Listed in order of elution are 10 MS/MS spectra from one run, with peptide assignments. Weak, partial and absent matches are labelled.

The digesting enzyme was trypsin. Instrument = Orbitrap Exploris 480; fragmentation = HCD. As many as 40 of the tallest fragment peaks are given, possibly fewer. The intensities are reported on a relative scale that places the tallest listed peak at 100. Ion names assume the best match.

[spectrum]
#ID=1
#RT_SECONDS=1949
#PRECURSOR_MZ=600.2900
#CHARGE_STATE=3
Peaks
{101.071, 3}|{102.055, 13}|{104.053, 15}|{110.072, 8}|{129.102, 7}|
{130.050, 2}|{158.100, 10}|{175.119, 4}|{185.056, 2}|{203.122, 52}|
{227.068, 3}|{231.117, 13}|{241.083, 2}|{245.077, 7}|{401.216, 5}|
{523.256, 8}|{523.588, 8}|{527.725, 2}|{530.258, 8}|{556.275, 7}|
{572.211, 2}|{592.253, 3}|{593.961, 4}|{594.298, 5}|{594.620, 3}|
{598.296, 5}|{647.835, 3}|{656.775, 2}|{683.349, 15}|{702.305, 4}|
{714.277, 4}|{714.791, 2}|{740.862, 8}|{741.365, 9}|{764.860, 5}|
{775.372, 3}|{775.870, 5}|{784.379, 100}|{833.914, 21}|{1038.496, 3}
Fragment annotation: 175.119 -> y(1) +R, 401.216 -> y(3) +PE, 530.258 -> y(4) +E, 598.296 -> y(9)++, 647.835 -> y(10)++ +V, 683.349 -> y(11)++ +A, 740.862 -> y(12)++ +D, 784.379 -> y(13)++ +S, 523.256 -> y(13)+++, 833.914 -> y(14)++ +V, 556.275 -> y(14)+++, 231.117 -> b(2) +MV, 775.372 -> y(13)-H2O++, 775.870 -> y(13)-NH3++, 203.122 -> a(2), 227.068 -> int(ED-H2O), 245.077 -> int(ED), 102.055 -> Imm-E, 104.053 -> Imm-M, 110.072 -> Imm-H, 523.588 -> y(13)+++ M+1, 741.365 -> y(12)++ M+1
Proposed peptide: MVSDAVHKREDEPER via the M+1 peak (near certain)
Intensity explained: 83%
Order not shown by the fragments: H7-D11, P13-E14

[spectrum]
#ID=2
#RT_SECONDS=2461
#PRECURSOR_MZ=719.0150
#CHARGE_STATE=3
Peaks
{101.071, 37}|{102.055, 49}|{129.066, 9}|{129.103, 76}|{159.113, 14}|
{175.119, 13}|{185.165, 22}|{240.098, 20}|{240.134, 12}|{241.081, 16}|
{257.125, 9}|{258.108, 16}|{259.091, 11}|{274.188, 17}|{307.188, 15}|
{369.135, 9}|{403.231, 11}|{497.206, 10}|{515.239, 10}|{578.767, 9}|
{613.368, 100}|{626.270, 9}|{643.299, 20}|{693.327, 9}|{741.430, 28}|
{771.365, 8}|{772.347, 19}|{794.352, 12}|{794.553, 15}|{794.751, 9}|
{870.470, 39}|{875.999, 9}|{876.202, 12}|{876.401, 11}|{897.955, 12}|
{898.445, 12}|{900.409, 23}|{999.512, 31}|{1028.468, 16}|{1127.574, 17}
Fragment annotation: 175.119 -> y(1) +R, 274.188 -> y(2) +V, 403.231 -> y(3) +E, 613.368 -> y(5) +PL, 307.188 -> y(5)++, 741.430 -> y(6) +Q, 870.470 -> y(7) +E, 999.512 -> y(8) +E, 1127.574 -> y(9) +Q, 771.365 -> b(6), 900.409 -> b(7) +E, 1028.468 -> b(8) +Q, 578.767 -> b(9)++ +Q, 240.134 -> b(2)-H2O, 240.098 -> int(EQ-H2O), 241.081 -> int(EE-H2O), 257.125 -> int(QQ), 258.108 -> int(EQ), 259.091 -> int(EE), 101.071 -> Imm-Q, 102.055 -> Imm-E
Proposed peptide: KEQQQEEQQEEQPLEVR (near certain)
Intensity explained: 62%
Order not shown by the fragments: K1-E6, P13-L14

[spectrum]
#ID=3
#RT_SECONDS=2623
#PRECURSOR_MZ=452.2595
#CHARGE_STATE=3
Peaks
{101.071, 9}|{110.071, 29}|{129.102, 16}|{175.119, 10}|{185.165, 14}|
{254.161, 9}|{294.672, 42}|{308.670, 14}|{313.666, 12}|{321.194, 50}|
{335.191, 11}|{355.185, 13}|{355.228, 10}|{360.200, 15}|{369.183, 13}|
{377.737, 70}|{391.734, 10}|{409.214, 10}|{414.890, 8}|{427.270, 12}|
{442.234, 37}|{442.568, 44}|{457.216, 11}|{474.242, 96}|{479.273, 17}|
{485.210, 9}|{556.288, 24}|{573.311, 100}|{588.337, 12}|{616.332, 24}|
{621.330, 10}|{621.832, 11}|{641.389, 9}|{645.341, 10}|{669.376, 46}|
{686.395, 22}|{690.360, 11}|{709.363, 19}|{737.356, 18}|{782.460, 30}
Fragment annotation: 175.119 -> y(1) +R, 360.200 -> y(3) +NA, 474.242 -> y(4) +N, 573.311 -> y(5) +V, 686.395 -> y(6) +I, 556.288 -> b(5), 669.376 -> b(6) +L, 335.191 -> b(6)++, 782.460 -> b(7) +I, 391.734 -> b(7)++
Proposed peptide: C(pyrocam)KKGVLIVNNAR (toss-up)

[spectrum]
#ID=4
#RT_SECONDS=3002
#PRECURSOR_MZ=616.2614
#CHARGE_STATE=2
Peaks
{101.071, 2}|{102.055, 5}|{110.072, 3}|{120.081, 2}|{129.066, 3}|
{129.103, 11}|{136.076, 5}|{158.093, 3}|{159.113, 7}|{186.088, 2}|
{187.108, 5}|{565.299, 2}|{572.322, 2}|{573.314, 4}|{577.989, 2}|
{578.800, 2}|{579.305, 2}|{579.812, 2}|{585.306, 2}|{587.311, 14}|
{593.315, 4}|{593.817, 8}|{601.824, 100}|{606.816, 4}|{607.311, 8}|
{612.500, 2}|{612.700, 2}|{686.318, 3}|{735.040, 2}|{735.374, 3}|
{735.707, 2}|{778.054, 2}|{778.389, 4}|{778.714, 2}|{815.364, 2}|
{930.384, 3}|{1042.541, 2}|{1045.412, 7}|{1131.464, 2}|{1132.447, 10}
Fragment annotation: 686.318 -> y(5), 815.364 -> y(6) +E, 930.384 -> y(7) +D, 1045.412 -> y(8) +D, 1132.447 -> y(9) +S, 187.108 -> b(2) +VS, 129.103 -> y(1)-H2O, 159.113 -> a(2), 102.055 -> Imm-E, 120.081 -> Imm-F, 136.076 -> Imm-Y
Proposed peptide: VSDDEFN(deam)NYK (toss-up); or VSDDEFNN(deam)YK (long shot)

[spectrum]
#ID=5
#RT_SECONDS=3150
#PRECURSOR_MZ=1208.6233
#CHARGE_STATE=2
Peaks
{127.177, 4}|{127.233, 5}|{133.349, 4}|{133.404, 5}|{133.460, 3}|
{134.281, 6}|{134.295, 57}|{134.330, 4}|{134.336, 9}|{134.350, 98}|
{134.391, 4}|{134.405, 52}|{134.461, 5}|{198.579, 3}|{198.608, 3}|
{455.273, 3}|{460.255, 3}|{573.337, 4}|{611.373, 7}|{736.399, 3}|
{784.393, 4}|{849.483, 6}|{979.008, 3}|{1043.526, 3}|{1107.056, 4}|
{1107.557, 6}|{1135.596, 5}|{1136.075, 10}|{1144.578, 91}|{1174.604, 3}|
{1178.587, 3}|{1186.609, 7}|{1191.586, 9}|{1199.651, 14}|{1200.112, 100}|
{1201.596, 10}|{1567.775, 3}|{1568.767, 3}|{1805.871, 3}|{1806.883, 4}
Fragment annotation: 460.255 -> y(4), 573.337 -> y(5) +I, 736.399 -> y(6) +Y, 849.483 -> y(7) +I, 1186.609 -> y(10) +PQ(-nh3)E, 1805.871 -> y(16), 455.273 -> b(4), 611.373 -> b(5) +R, 1567.775 -> b(14), 784.393 -> b(14)++, 979.008 -> b(17)++ +IYI, 1107.056 -> b(19)++ +QQ, 1107.557 -> y(19)-NH3++, 1200.112 -> precursor-NH3++, 1568.767 -> b(14) M+1, 1806.883 -> y(16) M+1
Proposed peptide: NALRRPSYTNGPQ(-nh3)EIYIQQGK (long shot); or NALRRPSYTN(-nh3)GPQEIYIQQGK (long shot)

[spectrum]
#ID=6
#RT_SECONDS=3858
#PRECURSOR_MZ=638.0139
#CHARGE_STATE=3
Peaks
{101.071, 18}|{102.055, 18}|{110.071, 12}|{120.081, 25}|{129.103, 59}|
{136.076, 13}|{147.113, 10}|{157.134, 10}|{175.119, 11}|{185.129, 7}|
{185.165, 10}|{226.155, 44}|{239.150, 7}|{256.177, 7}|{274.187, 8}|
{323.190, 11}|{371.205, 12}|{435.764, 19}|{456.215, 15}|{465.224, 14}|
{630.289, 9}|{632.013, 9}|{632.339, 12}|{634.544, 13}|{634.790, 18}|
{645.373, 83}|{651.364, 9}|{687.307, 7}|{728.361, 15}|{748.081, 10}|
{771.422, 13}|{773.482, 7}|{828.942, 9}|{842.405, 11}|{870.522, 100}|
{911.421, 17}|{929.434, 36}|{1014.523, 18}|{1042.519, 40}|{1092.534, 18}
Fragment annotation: 175.119 -> y(1) +R, 645.373 -> y(5), 323.190 -> y(5)++, 870.522 -> y(7) +PK, 435.764 -> y(7)++, 771.422 -> y(13)++, 828.942 -> y(14)++ +N(deam), 256.177 -> b(2) +VR, 371.205 -> b(3) +N(deam), 728.361 -> b(6) +DLE, 842.405 -> b(7) +N, 929.434 -> b(8) +S, 465.224 -> b(8)++, 1042.519 -> b(9) +L, 239.150 -> b(2)-NH3, 120.081 -> b(2)-NH3++, 911.421 -> b(8)-H2O, 456.215 -> b(8)-H2O++, 1014.523 -> a(9), 632.013 -> precursor-H2O+++, 632.339 -> precursor-NH3+++, 226.155 -> int(PK), 102.055 -> Imm-E, 136.076 -> Imm-Y
Proposed peptide: VRN(deam)DLENSLPKPYLPR (near certain)
Intensity explained: 71%
Order not shown by the fragments: V1-R2, D4-E6, P10-K11, P12-P15

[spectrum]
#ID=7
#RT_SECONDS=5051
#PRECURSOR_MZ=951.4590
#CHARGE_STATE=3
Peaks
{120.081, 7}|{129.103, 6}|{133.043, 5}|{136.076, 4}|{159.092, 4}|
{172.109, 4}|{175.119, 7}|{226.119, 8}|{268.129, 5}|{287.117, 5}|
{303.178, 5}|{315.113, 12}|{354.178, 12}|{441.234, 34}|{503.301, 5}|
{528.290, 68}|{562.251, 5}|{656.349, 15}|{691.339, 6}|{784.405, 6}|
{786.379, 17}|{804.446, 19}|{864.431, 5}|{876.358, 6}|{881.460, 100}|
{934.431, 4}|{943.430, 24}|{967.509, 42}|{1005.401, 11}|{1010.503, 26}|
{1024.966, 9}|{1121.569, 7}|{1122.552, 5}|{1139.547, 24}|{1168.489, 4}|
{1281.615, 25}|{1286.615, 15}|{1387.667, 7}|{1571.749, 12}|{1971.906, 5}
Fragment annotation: 175.119 -> y(1) +R, 303.178 -> y(2) +Q, 528.290 -> y(4) +PQ, 656.349 -> y(5) +Q, 784.405 -> y(6) +Q, 881.460 -> y(7) +P, 441.234 -> y(7)++, 1010.503 -> y(8) +E, 1139.547 -> y(9) +E, 1286.615 -> y(10) +F, 1387.667 -> y(11) +T, 1571.749 -> y(13) +PS, 786.379 -> y(13)++, 943.430 -> y(16)++ +PGC(cam), 1024.966 -> y(17)++ +Y, 503.301 -> b(5), 804.446 -> b(8) +GMI, 967.509 -> b(9) +Y, 1281.615 -> b(12) +PGC(cam), 1971.906 -> b(18), 864.431 -> y(7)-NH3, 934.431 -> y(16)-H2O++, 226.119 -> b(3)-NH3, 315.113 -> int(PGC(cam)), 354.178 -> int(PQQ), 562.251 -> int(PSTFE), 120.081 -> Imm-F, 133.043 -> Imm-C(cam), 136.076 -> Imm-Y
Proposed peptide: GKGIFGMIYPGC(cam)PSTFEEPQQPQQR (near certain)
Intensity explained: 89%
Order not shown by the fragments: G1-F5, G6-I8, P10-C12, P13-S14, P22-Q23

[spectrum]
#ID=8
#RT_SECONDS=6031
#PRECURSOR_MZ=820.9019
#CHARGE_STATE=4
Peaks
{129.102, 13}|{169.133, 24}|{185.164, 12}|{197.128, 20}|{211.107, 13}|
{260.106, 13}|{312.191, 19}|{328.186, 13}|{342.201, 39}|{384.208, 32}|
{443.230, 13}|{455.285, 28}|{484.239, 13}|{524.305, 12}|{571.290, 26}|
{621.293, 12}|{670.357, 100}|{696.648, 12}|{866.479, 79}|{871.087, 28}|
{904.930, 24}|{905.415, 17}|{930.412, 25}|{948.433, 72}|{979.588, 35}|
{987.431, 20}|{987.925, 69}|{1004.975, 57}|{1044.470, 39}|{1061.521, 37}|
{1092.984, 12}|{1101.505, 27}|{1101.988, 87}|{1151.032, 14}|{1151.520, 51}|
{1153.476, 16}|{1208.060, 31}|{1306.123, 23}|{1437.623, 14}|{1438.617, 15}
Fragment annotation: 484.239 -> y(4), 621.293 -> y(5) +H, 1153.476 -> y(9), 1438.617 -> y(11) +WV, 930.412 -> y(15)++, 987.925 -> y(16)++ +N(deam), 1044.470 -> y(17)++ +L, 696.648 -> y(17)+++, 1101.988 -> y(18)++ +D, 1151.520 -> y(19)++ +V, 1208.060 -> y(20)++ +L, 1306.123 -> y(22)++ +PV, 871.087 -> y(22)+++, 312.191 -> b(3) +TPL, 443.230 -> b(4) +M, 571.290 -> b(5) +Q, 670.357 -> b(6) +V, 866.479 -> b(8) +PV, 129.102 -> y(1)-H2O, 1092.984 -> y(18)-H2O++, 169.133 -> int(VP-CO), 197.128 -> int(VP), 260.106 -> int(MQ), 328.186 -> int(LVD), 524.305 -> int(PVLVD)
Proposed peptide: TPLMQVPVLVDLN(deam)GNHLWVN(deam)C(cam)EQHYSSK (toss-up); or TPLMQVPVLVDLN(deam)GN(deam)HLWVNC(cam)EQHYSSK (long shot); or TPLMQVPVLVDLN(deam)GNHLWVNC(cam)EQ(deam)HYSSK (long shot)

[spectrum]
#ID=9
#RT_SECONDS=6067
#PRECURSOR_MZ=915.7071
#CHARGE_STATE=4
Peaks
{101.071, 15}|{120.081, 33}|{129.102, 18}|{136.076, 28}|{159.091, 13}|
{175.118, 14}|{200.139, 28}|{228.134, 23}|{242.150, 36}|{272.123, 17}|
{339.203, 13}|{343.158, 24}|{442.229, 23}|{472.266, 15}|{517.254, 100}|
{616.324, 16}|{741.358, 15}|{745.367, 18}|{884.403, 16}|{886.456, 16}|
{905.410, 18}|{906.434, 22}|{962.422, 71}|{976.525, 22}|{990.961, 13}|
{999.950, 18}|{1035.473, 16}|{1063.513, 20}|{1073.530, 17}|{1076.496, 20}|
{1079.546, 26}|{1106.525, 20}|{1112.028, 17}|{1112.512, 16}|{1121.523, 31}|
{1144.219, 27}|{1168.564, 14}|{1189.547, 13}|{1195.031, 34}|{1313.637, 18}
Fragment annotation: 175.118 -> y(1) +R, 517.254 -> y(4) +PMN, 616.324 -> y(5) +V, 745.367 -> y(6) +E, 905.410 -> y(7) +C(cam), 962.422 -> y(8) +G, 1189.547 -> y(10) +NL, 1121.523 -> y(20)++, 272.123 -> b(3) +VN(deam)G, 442.229 -> b(5) +VA, 1079.546 -> b(11), 976.525 -> b(20)-NH3++, 200.139 -> int(NL-CO), 228.134 -> int(NL), 242.150 -> int(IQ), 339.203 -> int(PIQ), 343.158 -> int(N(deam)GVA), 101.071 -> Imm-Q, 159.091 -> Imm-W
Proposed peptide: VN(deam)GVAPGPVWTPIQPASKPAEMIQNLGC(cam)EVPMNR via the M+1 peak (toss-up); or VN(deam)GVAPGPVWTPIQ(deam)PASKPAEMIQNLGC(cam)EVPMNR (long shot)

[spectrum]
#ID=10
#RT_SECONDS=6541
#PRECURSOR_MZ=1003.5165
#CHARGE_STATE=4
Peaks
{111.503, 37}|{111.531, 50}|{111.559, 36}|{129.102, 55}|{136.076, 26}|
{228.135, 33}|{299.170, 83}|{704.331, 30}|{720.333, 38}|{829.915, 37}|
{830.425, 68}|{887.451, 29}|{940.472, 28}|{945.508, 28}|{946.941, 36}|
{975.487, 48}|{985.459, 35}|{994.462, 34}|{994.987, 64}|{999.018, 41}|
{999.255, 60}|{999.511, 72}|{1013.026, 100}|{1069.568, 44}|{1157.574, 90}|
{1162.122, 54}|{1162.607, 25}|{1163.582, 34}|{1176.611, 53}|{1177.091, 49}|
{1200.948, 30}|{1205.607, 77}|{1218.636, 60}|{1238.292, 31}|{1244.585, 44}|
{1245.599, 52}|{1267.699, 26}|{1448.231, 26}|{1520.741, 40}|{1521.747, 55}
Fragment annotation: 1205.607 -> y(11), 830.425 -> y(15)++, 887.451 -> y(16)++ +N, 1157.574 -> y(31)+++, 228.135 -> b(2) +LN, 299.170 -> b(3) +A, 1520.741 -> b(14)-NH3, 999.018 -> precursor-NH3++++, 1521.747 -> b(14)-NH3 M+1
Proposed peptide: LNALKPDNRIESEGGLIETWNPN(deam)NKPFQC(cam)AGVALSR via the M+1 peak (long shot); or LNALKPDN(deam)RIESEGGLIETWNPNN(deam)KPFQC(cam)AGVALSR (long shot); or LNALKPDN(deam)RIESEGGLIETWNPN(deam)NKPFQC(cam)AGVALSR (long shot)